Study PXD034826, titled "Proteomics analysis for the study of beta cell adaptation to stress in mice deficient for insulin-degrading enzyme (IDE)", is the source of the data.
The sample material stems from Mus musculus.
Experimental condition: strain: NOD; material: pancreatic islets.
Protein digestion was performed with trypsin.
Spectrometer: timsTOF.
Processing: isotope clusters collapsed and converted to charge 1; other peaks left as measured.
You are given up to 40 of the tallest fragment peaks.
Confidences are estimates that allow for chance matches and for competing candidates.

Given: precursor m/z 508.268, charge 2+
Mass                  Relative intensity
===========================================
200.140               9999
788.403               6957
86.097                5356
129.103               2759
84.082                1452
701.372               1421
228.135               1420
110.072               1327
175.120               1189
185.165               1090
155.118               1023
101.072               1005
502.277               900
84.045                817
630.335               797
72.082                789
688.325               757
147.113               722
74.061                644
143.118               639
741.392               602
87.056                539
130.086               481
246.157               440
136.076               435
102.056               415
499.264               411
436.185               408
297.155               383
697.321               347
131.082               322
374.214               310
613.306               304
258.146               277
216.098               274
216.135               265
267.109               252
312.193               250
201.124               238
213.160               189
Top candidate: (cam)-GLSAQQQAR, 0.65; else another sequence or form, 0.35
What each peak is: {"84.045": "imm(Q-NH3)", "86.097": "imm(L/I)", "87.056": "a1", "101.072": "imm(Q)", "175.120": "y1", "200.140": "a2", "201.124": "internal-LS", "228.135": "b2", "246.157": "y2", "297.155": "b3-H2O", "374.214": "y3", "499.264": "p-H2O++", "502.277": "y4", "613.306": "y5-NH3", "630.335": "y5", "701.372": "y6", "788.403": "y7"}